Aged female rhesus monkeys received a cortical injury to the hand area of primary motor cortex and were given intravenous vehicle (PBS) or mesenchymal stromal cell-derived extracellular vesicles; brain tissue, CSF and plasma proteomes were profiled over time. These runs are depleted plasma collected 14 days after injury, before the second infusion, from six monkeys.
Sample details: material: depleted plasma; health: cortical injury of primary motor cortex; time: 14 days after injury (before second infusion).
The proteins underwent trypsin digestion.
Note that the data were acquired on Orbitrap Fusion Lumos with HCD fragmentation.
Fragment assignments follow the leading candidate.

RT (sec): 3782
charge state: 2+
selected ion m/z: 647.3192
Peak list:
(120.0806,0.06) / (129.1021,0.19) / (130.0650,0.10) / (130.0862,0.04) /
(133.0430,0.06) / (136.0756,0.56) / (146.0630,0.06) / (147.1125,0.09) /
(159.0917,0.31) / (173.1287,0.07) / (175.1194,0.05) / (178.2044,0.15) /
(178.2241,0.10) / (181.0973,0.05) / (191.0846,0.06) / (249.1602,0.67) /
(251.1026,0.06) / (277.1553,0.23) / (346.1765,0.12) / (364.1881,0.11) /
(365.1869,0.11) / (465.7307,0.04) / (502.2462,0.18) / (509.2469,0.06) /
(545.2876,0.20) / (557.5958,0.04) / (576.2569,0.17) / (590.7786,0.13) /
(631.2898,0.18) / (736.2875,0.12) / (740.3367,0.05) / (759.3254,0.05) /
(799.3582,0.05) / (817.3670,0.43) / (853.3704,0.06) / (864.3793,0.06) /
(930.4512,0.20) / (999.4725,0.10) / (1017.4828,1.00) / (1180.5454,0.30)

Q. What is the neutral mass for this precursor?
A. In daltons, 1292.624, from (m/z − 1.00728) × 2.

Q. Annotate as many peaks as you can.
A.
y1 +K: 147.11
y3 +SM: 365.19
y4 +H: 502.25
y5 +E: 631.29
y6 +W: 817.37
y7 +L: 930.45
y7²⁺: 465.73
y8 +S: 1017.48
y8²⁺: 509.25
y9 +Y: 1180.55
y9²⁺: 590.78
b2 +IY: 277.16
b3 +S: 364.19
y1-H2O: 129.10
y1-NH3: 130.09
y6-H2O: 799.36
y8-H2O: 999.47
b3-H2O: 346.18
a2: 249.16
int(YS): 251.10
imm(Y): 136.08
imm(W): 159.09

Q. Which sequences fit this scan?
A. IYSLWEHSMK
Match probability: 0.99

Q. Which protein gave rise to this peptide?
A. Apolipoprotein B-100 (APOB, F7CEU1), residues 3555 to 3564; number of other genes with the same peptide: 1.